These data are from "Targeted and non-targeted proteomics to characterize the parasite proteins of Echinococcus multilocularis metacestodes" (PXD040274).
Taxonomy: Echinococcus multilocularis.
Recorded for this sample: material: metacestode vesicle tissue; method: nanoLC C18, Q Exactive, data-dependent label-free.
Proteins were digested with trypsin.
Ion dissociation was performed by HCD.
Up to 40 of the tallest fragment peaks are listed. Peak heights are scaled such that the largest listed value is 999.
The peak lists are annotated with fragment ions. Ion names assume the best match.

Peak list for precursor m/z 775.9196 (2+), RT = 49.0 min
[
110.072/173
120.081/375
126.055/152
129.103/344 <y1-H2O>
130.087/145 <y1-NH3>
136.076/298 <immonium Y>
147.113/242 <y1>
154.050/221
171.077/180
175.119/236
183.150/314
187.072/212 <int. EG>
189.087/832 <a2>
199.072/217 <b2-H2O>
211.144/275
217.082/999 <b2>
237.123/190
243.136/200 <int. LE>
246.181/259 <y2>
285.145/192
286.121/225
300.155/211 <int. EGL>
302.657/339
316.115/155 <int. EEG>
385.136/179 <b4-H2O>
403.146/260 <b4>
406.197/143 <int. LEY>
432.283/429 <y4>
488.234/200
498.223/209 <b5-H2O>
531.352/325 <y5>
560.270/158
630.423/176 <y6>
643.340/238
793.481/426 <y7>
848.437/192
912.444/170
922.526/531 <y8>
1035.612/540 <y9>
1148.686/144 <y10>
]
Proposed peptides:
1) SEEGLLEYVVSVVK: 0.99
Modifications: none | Formula: C70H115N15O24 | Share of listed intensity explained: 66% | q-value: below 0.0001 | Source protein: Tegumental antigen (EmuJ_001201000, A0A068XYX1) | Location: 156-169 | Species: Echinococcus multilocularis | Neutral mass: 1549.825 Da